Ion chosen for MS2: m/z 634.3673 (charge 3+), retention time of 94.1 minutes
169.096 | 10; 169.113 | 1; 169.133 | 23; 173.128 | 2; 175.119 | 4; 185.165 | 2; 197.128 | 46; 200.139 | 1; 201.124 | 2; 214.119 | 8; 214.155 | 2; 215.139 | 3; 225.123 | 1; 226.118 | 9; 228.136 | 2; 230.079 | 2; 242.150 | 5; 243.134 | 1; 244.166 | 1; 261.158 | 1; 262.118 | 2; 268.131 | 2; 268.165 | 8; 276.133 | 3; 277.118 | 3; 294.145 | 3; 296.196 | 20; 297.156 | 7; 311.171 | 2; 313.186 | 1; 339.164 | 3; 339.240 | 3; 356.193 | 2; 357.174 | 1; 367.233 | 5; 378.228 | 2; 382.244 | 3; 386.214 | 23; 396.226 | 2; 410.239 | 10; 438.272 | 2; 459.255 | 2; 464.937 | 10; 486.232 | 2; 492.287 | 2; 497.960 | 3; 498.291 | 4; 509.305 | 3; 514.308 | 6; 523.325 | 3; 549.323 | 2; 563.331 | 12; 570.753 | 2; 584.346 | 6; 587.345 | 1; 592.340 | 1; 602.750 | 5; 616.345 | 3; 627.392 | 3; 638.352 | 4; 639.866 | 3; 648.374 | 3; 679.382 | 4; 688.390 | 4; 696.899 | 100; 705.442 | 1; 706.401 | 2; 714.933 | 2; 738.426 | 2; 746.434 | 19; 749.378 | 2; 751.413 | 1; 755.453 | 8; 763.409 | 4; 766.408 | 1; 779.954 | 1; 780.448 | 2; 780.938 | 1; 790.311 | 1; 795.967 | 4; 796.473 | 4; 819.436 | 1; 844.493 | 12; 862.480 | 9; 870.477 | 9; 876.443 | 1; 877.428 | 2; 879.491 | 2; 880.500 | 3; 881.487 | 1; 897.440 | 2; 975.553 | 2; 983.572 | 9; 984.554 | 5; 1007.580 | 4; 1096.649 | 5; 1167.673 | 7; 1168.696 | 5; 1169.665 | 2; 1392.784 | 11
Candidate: AAAPVVPQALIDQLKPGGR (0.99)
Modified residues: none
Intensity explained: 75%
Bonds covered: 14 of 18
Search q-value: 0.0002
Peptide ends: one end was not made by the enzyme
Identified fragments: 169.096 = int. AP; 169.133 = int. PV-28; 175.119 = y(1); 197.128 = int. PV; 214.119 = b(3); 214.155 = int. QL-28; 226.118 = int. PQ; 242.150 = int. QL; 268.165 = int. APV; 296.196 = int. PVV; 297.156 = int. PQA; 311.171 = b(4); 313.186 = int. QAL; 339.240 = int. LKP; 357.174 = int. IDQ; 367.233 = int. APVV; 378.228 = y(7)^2; 382.244 = a(5); 386.214 = y(4); 396.226 = int. VPQA; 410.239 = b(5); 492.287 = y(9)^2; 509.305 = b(6); 514.308 = y(5); 523.325 = int. PQALI; 563.331 = y(16)^3; 584.346 = y(11)^2; 592.340 = int. PVVPQA; 627.392 = y(6); 638.352 = int. PQALID; 639.866 = y(12)-17^2; 648.374 = y(12)^2; 688.390 = y(13)-17^2; 696.899 = y(13)^2; 738.426 = y(7)-17; 746.434 = y(14)^2; 755.453 = y(7); 795.967 = y(15)^2; 796.473 = y(15)^2 iso1; 844.493 = y(16)^2; 870.477 = y(8); 1096.649 = y(10); 1167.673 = y(11); 1392.784 = y(13)

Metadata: This one is from Cricetulus griseus. Experimental condition: strain: CHO-K1 (monoclonal antibody producing); material: cells; medium: SFM-II; treatment: temperature shift to 31 °C. Digestion of the proteins employed trypsin. Fragmentation by HCD; spectra measured on Orbitrap Eclipse.